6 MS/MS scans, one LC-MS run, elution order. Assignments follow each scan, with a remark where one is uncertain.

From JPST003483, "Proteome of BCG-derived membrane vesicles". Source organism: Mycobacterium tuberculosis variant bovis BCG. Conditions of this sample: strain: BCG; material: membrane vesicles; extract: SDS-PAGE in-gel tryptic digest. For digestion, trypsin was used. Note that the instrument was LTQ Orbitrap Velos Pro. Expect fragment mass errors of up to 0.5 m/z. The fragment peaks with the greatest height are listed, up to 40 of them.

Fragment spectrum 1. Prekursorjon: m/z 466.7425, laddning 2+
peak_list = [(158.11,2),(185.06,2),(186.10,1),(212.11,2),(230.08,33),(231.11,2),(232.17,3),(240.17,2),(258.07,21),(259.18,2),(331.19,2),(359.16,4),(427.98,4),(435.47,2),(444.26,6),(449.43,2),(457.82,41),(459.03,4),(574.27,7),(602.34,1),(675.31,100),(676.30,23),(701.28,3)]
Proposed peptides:
- [Carbamidomethyl]-TVTDQVGR (confidence 70%)
Assigned peaks:
mz,ion
675.31,y6
457.82,parent-H2O(2+)
230.08,a2
676.30,y6 M+1
258.07,b2
359.16,b3
701.28,b6
232.17,y2
158.11,y1-NH3
602.34,b5

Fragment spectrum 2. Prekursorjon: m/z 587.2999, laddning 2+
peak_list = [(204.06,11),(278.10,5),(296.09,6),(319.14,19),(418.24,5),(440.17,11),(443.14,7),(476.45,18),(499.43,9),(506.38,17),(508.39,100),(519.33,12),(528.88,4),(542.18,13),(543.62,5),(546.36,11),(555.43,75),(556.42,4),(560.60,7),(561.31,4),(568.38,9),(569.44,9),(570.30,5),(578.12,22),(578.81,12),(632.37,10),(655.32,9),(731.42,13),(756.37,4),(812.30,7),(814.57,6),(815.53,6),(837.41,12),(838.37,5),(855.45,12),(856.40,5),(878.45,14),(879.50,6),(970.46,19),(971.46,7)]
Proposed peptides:
- SAHM[Oxidation]VLTVN[Deamidated]GK (confidence 99%)
Modified residues: oxidation on M4 and deamidation on N9
Calculated mass: 1172.5860 Da
Error: -0.6 ppm
Taxon: Mycobacterium tuberculosis
Residues the ladder does not order: S1-A2, G10-K11
Assigned peaks:
mz,ion
508.39,y9(2+)
578.12,parent-H2O(2+)
319.14,y3
970.46,b9
878.45,y8
542.18,b5
731.42,y7
519.33,y5
855.45,b8
837.41,b8-H2O
204.06,y2
632.37,y6
499.43,y9-H2O(2+)
655.32,b6
971.46,b9 M+1
443.14,b4
296.09,b3
879.50,y8 M+1
838.37,b8-H2O M+1
856.40,b8 M+1
418.24,y4
278.10,b3-H2O
756.37,b7

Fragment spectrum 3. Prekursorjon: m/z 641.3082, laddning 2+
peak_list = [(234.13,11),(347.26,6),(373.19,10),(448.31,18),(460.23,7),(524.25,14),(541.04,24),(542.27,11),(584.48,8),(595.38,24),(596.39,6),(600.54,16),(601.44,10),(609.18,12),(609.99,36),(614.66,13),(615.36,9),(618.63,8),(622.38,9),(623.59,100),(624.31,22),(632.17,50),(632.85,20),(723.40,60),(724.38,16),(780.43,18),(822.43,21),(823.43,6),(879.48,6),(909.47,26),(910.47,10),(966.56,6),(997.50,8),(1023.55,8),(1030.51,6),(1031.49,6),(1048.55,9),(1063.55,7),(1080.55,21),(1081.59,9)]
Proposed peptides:
- [Carbamidomethyl]-GSGNSVQM[Oxidation]TLSK (confidence 80%)
Assigned peaks:
mz,ion
723.40,y6
632.17,parent-H2O(2+)
909.47,y8
595.38,y5
541.04,y10(2+)
1080.55,y10
822.43,y7
448.31,y4
724.38,y6 M+1
234.13,y2
910.47,y8 M+1
373.19,b4
1081.59,y10 M+1
1048.55,b10
1023.55,y9
584.48,y11(2+)
1063.55,y10-NH3
460.23,b5
823.43,y7 M+1
1030.51,b10-H2O
596.39,y5 M+1
347.26,y3

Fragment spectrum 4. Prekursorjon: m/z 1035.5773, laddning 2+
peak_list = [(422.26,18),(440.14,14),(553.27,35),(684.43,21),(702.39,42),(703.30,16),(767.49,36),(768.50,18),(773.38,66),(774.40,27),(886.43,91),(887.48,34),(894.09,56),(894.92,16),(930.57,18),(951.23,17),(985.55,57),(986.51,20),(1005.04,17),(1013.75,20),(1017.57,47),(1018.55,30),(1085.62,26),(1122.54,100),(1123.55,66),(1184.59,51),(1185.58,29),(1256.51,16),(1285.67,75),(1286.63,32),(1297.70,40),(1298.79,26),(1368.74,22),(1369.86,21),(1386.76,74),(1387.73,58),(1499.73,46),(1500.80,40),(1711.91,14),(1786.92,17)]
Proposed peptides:
- [Carbamidomethyl]-LLSSILTYHVIAGQASPSR (confidence 65%)
Assigned peaks:
mz,ion
1122.54,y11
886.43,y9
1285.67,y12
1386.76,y13
1123.55,y11 M+1
773.38,y8
1387.73,y13 M+1
985.55,y10
894.09,y17(2+)
1184.59,b10
1499.73,y14
702.39,y7
1500.80,y14 M+1
1297.70,b11
767.49,b7-H2O
553.27,b5-H2O
887.48,y9 M+1
1286.63,y12 M+1
1185.58,b10 M+1
774.40,y8 M+1
1085.62,b9
1298.79,b11 M+1
1368.74,b12
684.43,b6
1369.86,b12 M+1
986.51,y10 M+1
930.57,b8-H2O
768.50,b7-H2O M+1
1786.92,y17
703.30,y7 M+1
440.14,b4-H2O
1711.91,b16

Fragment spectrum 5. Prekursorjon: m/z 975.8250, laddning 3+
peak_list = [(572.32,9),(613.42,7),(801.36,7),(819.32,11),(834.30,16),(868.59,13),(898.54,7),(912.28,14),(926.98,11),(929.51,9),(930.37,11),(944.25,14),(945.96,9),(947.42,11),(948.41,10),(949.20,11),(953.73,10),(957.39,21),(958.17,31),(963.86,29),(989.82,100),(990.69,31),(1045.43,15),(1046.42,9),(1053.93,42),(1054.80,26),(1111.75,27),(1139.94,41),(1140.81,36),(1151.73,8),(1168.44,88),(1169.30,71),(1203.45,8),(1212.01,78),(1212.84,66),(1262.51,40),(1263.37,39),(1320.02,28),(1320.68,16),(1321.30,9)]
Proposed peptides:
- AGSADTSGGDQPTLGVASLEVAVLDAN[Deamidated]RPR (confidence 40%)
- AGSADTSGGDQ[Deamidated]PTLGVASLEVAVLDANRPR (confidence 35%)
Assigned peaks, assuming the first:
mz,ion
989.82,y19(2+)
1168.44,y23(2+)
1212.01,y24(2+)
1053.93,y20(2+)
1139.94,y22(2+)
1262.51,y25(2+)
1320.02,y26(2+)
1111.75,y10 or y21(2+)
957.39,b21(2+)
834.30,y16(2+) or b19-H2O(2+)
930.37,b11-NH3
819.32,b10
947.42,b11
572.32,b7-H2O
801.36,b10-H2O

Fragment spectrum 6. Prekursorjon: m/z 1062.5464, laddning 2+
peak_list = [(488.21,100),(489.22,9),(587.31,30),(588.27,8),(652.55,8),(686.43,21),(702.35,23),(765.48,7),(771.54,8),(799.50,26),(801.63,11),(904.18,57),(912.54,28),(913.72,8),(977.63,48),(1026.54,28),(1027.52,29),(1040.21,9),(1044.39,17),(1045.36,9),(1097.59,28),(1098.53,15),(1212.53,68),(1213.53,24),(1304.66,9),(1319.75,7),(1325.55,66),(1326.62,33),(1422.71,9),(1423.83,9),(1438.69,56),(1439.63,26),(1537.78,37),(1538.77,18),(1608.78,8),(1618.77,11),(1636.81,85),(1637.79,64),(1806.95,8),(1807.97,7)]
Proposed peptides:
- GIFPTAVIIDAD[Dehydrated]GAVDVPESR (confidence 45%)
- GIFPTAVIIDADGAVD[Dehydrated]VPESR (confidence 15%)
Assigned peaks, assuming the first:
mz,ion
488.21,y4
1636.81,b17
1212.53,y12
1325.55,y13
1637.79,b17 M+1
904.18,y18(2+)
1438.69,y14
977.63,y19(2+)
1537.78,y15
1326.62,y13 M+1
587.31,y5 or b6
1027.52,b10
912.54,b9
1026.54,y10
1097.59,y11
1439.63,y14 M+1
799.50,b8
1213.53,y12 M+1
702.35,y6
686.43,b7
1538.77,y15 M+1
1618.77,b17-H2O
1423.83,b15 M+1
489.22,y4 M+1
1422.71,b15
913.72,b9 M+1
1608.78,y16
1806.95,y18
771.54,a8
1807.97,y18 M+1